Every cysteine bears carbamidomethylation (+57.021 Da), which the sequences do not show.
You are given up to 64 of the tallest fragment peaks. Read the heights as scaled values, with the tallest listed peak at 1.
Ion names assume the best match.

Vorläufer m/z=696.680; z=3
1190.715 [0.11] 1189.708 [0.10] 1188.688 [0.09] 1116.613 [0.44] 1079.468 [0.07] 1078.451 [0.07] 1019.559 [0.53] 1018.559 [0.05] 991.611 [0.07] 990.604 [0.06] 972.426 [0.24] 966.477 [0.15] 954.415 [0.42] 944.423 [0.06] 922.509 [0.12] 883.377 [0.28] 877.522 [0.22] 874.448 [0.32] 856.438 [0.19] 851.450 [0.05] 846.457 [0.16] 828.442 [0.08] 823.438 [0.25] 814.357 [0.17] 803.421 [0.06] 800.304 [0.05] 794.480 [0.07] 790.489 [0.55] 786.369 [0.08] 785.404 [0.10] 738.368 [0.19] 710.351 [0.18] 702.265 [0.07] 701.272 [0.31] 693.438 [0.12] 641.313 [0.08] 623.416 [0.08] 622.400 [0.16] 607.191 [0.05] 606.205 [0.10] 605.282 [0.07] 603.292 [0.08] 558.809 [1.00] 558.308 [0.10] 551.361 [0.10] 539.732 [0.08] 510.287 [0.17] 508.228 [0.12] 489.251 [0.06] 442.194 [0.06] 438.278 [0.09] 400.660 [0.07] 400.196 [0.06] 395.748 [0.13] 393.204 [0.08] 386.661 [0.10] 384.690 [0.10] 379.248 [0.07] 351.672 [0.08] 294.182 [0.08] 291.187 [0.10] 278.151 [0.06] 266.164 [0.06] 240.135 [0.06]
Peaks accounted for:
266.164: y2 +DK(+4)
379.248: y3 +I
710.351: y6 +SED
823.438: y7 +L
922.509: y8 +V
1019.559: y9 +P
510.287: y9^2
1116.613: y10 +P
558.809: y10^2
291.187: b2 +R(+6)Q
701.272: b5 +S(ph)EN
814.357: b6 +I
972.426: b8 +SA
489.251: b4-H3PO4
603.292: b5-H3PO4
883.377: b7-H2O
442.194: b7-H2O^2
874.448: b8-H3PO4
954.415: b8-H2O
294.182: PPV internal
641.313: PVLSED internal
Rank 1: R(+6)QS(ph)ENISAPPVLSEDIDK(+4) (prob. 0.99)
Elemental formula: C78[13C]6H137[2H]4N24O35P | Calculated monoisotopic mass: 2087.0181 Da | Share of listed intensity explained: 53% | Backbone bonds with an ion: 10 of 17 | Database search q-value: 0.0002 | Protein: DmX-like protein 2 (DMXL2, Q8TDJ6) | Species: Homo sapiens | Order not fixed by the main ion series: R1-Q2, S3-N5, S7-A8, S13-D15, D17-K18

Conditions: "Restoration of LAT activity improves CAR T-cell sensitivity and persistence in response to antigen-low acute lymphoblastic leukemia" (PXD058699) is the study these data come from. The specimen is from Homo sapiens. Sample details: strain: Jurkat (CD22BBz CAR clone) co-incubated with NALM6; material: cells; time: 15 min co-incubation; extract: phosphopeptides (TiO2 and Fe-NTA enrichment); fraction: high pH fraction 11. The sample was digested using trypsin. The peptide ions were fragmented by HCD; the mass spectrometer was Q Exactive HF-X.